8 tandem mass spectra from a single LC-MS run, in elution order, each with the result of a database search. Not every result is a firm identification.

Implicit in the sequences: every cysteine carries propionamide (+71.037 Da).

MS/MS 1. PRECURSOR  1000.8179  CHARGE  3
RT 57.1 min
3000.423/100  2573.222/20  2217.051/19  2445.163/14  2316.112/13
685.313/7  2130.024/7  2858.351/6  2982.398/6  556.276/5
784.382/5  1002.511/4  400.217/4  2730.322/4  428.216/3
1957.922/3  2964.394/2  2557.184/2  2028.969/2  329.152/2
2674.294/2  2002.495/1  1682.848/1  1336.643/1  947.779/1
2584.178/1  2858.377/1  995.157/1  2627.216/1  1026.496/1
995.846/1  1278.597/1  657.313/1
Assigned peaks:
- y_14, 1682.848
- y_16, 1957.922
- y_17, 2028.969
- y_18, 2130.024
- y_19, 2217.051
- y_20, 2316.112
- y_21, 2445.163
- y_22, 2573.222
- y_23++, 1336.643
- y_25, 2858.351
- b_5, 428.216
- b_6, 556.276
- b_7, 685.313
- b_8, 784.382
- y_22-NH3++, 1278.597
- a_5, 400.217
- precursor, 3000.423
Putative IDs: {"AAEGVQEVSTACTWNGRPCSLSVHIDK": 0.90}
Formula: C126H202N38O43S2
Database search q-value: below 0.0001
Measured neutral mass: 2999.432 Da
Residues whose order the peaks leave open: E3-G4, C12-T13, W14-K27

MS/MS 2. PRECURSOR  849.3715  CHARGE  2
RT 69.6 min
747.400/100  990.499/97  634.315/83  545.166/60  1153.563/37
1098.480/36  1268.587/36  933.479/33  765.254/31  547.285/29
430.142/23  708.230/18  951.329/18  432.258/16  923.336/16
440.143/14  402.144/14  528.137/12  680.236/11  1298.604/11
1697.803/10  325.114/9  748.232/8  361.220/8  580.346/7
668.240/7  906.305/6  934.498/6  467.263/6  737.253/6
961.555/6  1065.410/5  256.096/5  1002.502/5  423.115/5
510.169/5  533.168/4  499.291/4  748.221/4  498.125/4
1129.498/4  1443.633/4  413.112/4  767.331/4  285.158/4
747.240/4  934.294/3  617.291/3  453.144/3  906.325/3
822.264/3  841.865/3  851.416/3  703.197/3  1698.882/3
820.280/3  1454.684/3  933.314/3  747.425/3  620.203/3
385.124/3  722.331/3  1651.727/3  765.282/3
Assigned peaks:
- y_4, 547.285
- y_5, 634.315
- y_6, 747.400
- b_7, 951.329
- y_5-NH3, 617.291
- y_12-NH3++, 767.331
- b_7-H2O, 933.314
- b_7-NH3, 934.294
- a_7, 923.336
Putative IDs: {"M[Oxidation]QCECTPLSKDER": 0.85}
Formula: C66H112N20O26S3
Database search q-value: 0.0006
Measured neutral mass: 1696.728 Da
Residues whose order the peaks leave open: M1-P7, K10-R13

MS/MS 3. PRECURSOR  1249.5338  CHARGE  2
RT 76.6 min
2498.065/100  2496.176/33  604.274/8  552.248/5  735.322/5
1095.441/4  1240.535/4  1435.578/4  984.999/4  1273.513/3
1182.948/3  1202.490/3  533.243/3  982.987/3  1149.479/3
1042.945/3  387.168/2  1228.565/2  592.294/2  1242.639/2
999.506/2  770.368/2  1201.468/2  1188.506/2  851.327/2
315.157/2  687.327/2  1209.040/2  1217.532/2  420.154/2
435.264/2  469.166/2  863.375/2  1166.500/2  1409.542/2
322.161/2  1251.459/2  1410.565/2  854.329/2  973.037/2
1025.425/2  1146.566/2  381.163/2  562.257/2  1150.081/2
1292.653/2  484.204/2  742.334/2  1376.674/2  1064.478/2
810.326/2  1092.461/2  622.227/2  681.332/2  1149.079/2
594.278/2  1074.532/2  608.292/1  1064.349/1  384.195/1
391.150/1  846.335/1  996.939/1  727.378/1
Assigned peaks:
- y_2, 322.161
- y_4, 552.248
- y_6, 810.326
- y_9, 1201.468
- y_11, 1435.578
- y_18++, 1092.461
- b_5, 533.243
- b_6, 604.274
- b_7, 735.322
- b_8, 863.375
- b_8-NH3, 846.335
- precursor-CH4SO++, 1217.532
- precursor-H2O++, 1240.535
- precursor, 2498.065
Putative IDs: {"INSM[Oxidation]AAMQSLYAFDEEETEM[Oxidation]R": 0.90}
Formula: C103H160N26O40S3
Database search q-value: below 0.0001
Measured neutral mass: 2497.053 Da
Residues whose order the peaks leave open: I1-S3, M4-A5, S9-L10, Y11-A12, F13-E15, T18-E19, M20-R21

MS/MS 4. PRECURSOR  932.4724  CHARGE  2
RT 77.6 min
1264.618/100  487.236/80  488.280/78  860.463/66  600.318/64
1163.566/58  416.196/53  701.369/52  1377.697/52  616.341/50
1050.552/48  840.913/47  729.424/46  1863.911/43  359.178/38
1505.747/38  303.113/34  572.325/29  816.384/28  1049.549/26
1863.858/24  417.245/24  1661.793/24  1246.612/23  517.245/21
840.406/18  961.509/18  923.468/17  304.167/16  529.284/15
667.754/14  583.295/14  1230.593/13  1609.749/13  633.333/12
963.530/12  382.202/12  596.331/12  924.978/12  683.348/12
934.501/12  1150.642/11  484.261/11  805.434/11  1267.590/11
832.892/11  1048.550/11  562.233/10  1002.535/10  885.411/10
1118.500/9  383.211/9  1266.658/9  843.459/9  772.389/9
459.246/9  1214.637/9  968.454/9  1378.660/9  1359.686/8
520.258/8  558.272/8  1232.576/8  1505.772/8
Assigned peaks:
- y_2, 304.167
- y_3, 417.245
- y_4, 488.280
- y_5, 616.341
- y_6, 729.424
- y_7, 860.463
- y_8, 961.509
- y_9, 1048.550
- y_10, 1163.566
- y_11, 1264.618
- y_12, 1377.697
- y_13, 1505.772
- y_14++, 840.406
- b_3, 359.178
- b_4, 487.236
- b_5, 600.318
- b_6, 701.369
- b_7, 816.384
- y_11-H2O, 1246.612
- y_12-H2O, 1359.686
- y_14-H2O, 1661.793
- b_5-NH3, 583.295
- b_6-H2O, 683.348
- b_8-H2O, 885.411
- b_10-NH3, 1118.500
- b_11-H2O, 1230.593
- a_5, 572.325
- precursor-H2O++, 923.468
- CQ internal, 303.113
- LCQ internal, 416.196
- CQIT internal, 517.245
Putative IDs: {"ALCQITDSTMLQAIER": 0.99}
Formula: C77H134N22O27S2
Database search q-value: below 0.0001
Measured neutral mass: 1862.930 Da
Residues whose order the peaks leave open: A1-L2, E15-R16

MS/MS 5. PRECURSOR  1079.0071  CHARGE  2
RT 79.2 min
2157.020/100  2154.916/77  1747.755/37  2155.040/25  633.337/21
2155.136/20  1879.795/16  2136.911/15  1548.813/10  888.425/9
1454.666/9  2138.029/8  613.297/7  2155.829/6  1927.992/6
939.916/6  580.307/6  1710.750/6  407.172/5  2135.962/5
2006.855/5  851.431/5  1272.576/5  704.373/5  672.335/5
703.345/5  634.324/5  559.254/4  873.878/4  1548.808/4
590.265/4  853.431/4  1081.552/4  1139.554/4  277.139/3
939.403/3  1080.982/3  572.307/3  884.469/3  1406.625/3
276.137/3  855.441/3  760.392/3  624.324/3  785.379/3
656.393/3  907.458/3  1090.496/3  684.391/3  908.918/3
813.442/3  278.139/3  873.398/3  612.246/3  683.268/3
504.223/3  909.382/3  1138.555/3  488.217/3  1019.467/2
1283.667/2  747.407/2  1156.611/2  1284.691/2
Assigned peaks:
- y_5, 633.337
- y_6, 704.373
- y_10, 1138.555
- y_13, 1454.666
- b_6, 590.265
- b_7, 703.345
- b_9, 888.425
- b_10, 1019.467
- b_11, 1090.496
- precursor, 2157.020
- y_10 iso1, 1139.554
Putative IDs: {"AAACTTLGQMATDFAPNFQK": 0.90}
Formula: C93H145N25O30S2
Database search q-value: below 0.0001
Measured neutral mass: 2156.000 Da
Residues whose order the peaks leave open: A1-T6, G8-Q9, T12-F14, P16-K20

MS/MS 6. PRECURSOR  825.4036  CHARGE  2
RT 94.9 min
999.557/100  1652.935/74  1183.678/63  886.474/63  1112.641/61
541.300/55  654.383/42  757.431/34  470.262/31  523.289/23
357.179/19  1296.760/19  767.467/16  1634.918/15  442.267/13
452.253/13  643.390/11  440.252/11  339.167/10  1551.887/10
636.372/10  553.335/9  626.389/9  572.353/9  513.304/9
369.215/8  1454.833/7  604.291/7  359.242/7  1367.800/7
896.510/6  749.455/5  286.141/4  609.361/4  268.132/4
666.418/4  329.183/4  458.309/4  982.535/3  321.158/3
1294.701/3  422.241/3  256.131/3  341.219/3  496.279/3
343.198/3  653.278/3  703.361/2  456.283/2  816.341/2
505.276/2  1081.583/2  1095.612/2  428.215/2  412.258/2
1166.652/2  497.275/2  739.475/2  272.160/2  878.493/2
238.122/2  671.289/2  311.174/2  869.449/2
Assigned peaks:
- y_2, 321.158
- y_4, 604.291
- y_5, 703.361
- b_6, 671.289
- b_6-H2O, 653.278
- b_7-H2O, 816.341
Putative IDs: {"[Gln->pyro-Glu]-QESEITYLVPWCK": 0.90}
Formula: C76H112N16O23S
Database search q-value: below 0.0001
Measured neutral mass: 1648.793 Da
Residues whose order the peaks leave open: Q1-T6, Y7-L8, P10-W11, C12-K13

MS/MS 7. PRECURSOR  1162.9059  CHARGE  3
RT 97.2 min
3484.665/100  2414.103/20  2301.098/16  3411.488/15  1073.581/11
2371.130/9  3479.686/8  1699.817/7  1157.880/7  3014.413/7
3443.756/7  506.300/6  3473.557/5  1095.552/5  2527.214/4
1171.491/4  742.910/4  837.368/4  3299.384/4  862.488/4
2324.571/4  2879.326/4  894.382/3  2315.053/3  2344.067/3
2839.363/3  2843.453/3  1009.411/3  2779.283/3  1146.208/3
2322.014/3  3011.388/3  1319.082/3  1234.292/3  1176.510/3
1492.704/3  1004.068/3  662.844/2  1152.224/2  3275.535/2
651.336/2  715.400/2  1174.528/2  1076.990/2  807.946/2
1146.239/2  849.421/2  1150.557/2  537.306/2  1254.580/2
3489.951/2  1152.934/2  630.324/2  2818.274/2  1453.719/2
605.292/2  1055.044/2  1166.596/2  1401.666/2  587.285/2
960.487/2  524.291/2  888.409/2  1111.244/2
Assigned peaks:
- y_4, 506.300
- y_9++, 537.306
- y_22, 2527.214
- b_8, 960.487
- b_9, 1073.581
- b_20, 2315.053
- b_21, 2414.103
Putative IDs: {"LVYVCDPVLGDKWDGEGSM[Oxidation]YVPEDLLPVYK": 0.60}
Measured neutral mass: 3485.696 Da

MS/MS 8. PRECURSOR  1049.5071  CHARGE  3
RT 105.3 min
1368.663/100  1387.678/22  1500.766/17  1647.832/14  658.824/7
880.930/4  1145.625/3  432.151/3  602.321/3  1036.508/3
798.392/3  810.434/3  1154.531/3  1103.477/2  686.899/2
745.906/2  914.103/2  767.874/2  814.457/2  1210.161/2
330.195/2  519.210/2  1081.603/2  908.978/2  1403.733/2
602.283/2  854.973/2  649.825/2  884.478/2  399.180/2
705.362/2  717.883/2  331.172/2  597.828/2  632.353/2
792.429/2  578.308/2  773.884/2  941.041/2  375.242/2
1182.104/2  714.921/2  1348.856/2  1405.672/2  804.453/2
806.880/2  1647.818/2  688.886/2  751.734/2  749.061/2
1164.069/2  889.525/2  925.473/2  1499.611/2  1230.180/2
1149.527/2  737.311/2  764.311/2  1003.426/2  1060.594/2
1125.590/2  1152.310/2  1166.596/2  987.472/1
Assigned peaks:
- y_5, 632.353
- y_11, 1368.663
- b_13, 1387.678
- b_14, 1500.766
- b_15, 1647.832
Putative IDs: {"SELSGNMEELILALFMPPTYYDAWSLR": 0.60}
Measured neutral mass: 3145.499 Da

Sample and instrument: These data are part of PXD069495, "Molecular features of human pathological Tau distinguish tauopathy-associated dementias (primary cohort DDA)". The sample was taken from Homo sapiens. Experimental condition: material: cerebral cortex; clinical group: Alzheimer disease; extract: sarkosyl-insoluble fraction. Digested with trypsin. These spectra were measured on timsTOF Pro.